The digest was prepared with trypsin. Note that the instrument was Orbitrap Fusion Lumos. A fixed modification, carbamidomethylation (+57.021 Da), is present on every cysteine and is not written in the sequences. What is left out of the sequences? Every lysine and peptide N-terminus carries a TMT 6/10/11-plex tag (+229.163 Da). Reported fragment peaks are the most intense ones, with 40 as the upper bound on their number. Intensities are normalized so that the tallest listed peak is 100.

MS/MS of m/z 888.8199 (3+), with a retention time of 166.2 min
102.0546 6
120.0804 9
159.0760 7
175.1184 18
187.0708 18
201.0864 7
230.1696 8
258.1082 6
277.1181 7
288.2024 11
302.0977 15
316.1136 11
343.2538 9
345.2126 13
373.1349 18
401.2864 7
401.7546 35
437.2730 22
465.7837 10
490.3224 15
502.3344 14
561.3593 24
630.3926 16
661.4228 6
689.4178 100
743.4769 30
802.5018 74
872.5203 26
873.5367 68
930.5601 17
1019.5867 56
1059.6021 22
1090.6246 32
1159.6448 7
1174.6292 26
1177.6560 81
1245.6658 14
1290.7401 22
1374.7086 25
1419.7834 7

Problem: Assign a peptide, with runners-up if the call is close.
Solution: LFAQLAGEDAEISAFELQTILR
ID confidence: high

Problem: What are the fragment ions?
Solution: immonium E = 102.0546, immonium F = 120.0804, internal-SA = 159.0760, y1 = 175.1184, internal-GE = 187.0708, internal-AE = 201.0864, cleaved tag = 230.1696, internal-AGE = 258.1082, internal-FE = 277.1181, y2 = 288.2024, internal-GED = 302.0977, internal-EDA = 316.1136, b1 = 343.2538, internal-AGED = 373.1349, y3 = 401.2864, b2 = 490.3224, y4 = 502.3344, b3 = 561.3593, y5 = 630.3926, a4 = 661.4228, b4 = 689.4178, y6 = 743.4769, b5 = 802.5018, y7 = 872.5203, b6 = 873.5367, b7 = 930.5601, y8 = 1019.5867, b8 = 1059.6021, y9 = 1090.6246, y10-H2O = 1159.6448, b9 = 1174.6292, y10 = 1177.6560, b10 = 1245.6658, y11 = 1290.7401, b11 = 1374.7086, y12 = 1419.7834

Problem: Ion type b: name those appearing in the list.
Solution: b1, b2, b3, b4, b5, b6, b7, b8, b9, b10 and b11.